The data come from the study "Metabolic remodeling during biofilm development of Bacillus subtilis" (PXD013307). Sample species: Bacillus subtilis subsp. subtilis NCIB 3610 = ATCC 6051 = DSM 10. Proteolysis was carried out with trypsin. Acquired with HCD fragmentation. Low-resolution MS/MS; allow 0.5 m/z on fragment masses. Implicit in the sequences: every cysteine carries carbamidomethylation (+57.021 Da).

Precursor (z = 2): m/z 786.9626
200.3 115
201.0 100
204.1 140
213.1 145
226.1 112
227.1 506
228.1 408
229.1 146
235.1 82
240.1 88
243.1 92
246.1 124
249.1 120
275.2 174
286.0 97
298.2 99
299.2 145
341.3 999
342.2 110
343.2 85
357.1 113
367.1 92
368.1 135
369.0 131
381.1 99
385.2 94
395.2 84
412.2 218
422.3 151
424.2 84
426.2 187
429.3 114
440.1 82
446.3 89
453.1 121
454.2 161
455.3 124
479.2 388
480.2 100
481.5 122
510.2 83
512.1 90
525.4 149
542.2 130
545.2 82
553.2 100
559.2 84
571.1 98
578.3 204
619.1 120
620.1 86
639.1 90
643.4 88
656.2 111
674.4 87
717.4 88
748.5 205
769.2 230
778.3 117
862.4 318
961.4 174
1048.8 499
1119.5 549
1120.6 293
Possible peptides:
  IINIASVNGLVGFAGK, probability 99%
PTMs: none
Intensity explained: 50%
Backbone bonds with an ion: 12 of 15
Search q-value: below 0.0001
Organism: Bacillus subtilis
Stretches of unproven order: G9-L10, G15-K16
Peak assignments:
204.1 y2
227.1 b2
275.2 y3
341.3 b3
422.3 y4
426.2 a4
454.2 b4
479.2 y5
480.2 y5 isotope
481.5 y10²⁺
525.4 b5
578.3 y6
748.5 y8
862.4 y9
961.4 y10
1048.8 y11
1119.5 y12
1120.6 y12 isotope